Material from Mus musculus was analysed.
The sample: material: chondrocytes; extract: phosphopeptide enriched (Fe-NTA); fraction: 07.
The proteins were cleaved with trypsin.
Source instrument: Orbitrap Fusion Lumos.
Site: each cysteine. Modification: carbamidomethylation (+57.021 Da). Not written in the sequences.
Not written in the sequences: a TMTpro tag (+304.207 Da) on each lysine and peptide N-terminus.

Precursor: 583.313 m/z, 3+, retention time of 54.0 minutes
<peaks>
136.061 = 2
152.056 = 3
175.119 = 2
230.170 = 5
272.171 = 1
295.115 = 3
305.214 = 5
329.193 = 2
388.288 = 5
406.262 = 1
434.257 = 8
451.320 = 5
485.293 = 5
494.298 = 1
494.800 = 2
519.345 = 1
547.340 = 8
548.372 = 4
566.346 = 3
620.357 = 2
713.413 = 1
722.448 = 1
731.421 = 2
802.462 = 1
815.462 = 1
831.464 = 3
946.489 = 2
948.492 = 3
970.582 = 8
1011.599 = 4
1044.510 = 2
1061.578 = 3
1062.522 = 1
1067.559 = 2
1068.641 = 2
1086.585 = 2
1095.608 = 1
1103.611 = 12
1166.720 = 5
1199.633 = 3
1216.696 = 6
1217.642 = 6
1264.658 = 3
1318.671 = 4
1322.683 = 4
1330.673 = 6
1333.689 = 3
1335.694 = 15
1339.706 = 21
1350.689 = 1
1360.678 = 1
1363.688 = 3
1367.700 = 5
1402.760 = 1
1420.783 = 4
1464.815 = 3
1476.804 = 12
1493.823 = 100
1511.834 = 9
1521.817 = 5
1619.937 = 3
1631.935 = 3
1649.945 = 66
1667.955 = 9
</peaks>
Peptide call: ELPSAGS(ph)RDK, fairly high
Modifications: phosphorylation on S7 | Chemical formula: C59[13C]14H125N16[15N]4O26P | Calculated monoisotopic mass: 1746.9163 Da | Share of listed intensity explained: 14% | Cleavages seen: 7 of 9 | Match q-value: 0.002 | Organism: Mus musculus | Measured neutral mass: 1746.917 Da
What each peak is: {"451.32": "y(1)", "566.35": "y(2)", "722.45": "y(3)", "434.26": "b(1)", "547.34": "b(2)", "731.42": "b(4)", "802.46": "b(5)", "1103.61": "y(8)-H3PO4", "1216.70": "y(9)-H3PO4", "713.41": "b(4)-H2O", "1199.63": "b(9)-H3PO4", "406.26": "a(1)", "519.35": "a(2)", "305.21": "cleaved tag"}